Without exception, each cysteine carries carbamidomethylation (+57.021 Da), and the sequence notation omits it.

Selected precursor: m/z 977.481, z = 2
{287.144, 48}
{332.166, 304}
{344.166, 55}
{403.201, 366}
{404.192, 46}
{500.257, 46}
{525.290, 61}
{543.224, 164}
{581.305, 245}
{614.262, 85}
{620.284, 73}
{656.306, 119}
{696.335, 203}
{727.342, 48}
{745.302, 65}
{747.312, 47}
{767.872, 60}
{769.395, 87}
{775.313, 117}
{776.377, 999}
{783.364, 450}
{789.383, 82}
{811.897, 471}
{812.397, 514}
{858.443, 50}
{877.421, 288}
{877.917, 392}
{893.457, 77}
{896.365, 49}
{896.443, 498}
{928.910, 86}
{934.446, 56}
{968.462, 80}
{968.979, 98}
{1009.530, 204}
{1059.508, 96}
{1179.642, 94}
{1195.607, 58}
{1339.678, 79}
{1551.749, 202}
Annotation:
- y5+, 581.305
- y6+ +D, 696.335
- y7+ +S, 783.364
- y8+ +L, 896.443
- y9+ +I, 1009.530
- y11+ +GL, 1179.642
- y12+ +C, 1339.678
- y14+ +PD, 1551.749
- y14++, 776.377
- y15++ +A, 811.897
- y16++ +M, 877.421
- b3+ +SIM, 332.166
- b4+ +A, 403.201
- b5+ +P, 500.257
- b7+ +DC, 775.313
- y14-NH3++, 767.872
- a7+, 747.312
- precursor-H2O++, 968.462
- precursor-NH3++, 968.979
- PDCGL internal, 543.224
- PDCGLI internal, 656.306
- y15++ isotope, 812.397
- y16++ isotope, 877.917
Peptide matches:
  SIMAPDCGLILSDGSYVR [0.99]
Formula: C83H136N22O28S2 | Cleavages seen: 11 of 17 | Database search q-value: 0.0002 | Observed mass: 1952.947 Da | Order taken from the database: S1-I2, G8-L9, G14-R18

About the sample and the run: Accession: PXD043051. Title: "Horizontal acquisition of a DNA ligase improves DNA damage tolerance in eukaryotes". The sample under study is from Adineta vaga. Sample details: material: whole animal soluble protein extract. Digestion of the proteins employed trypsin. For these measurements the instrument was timsTOF Pro.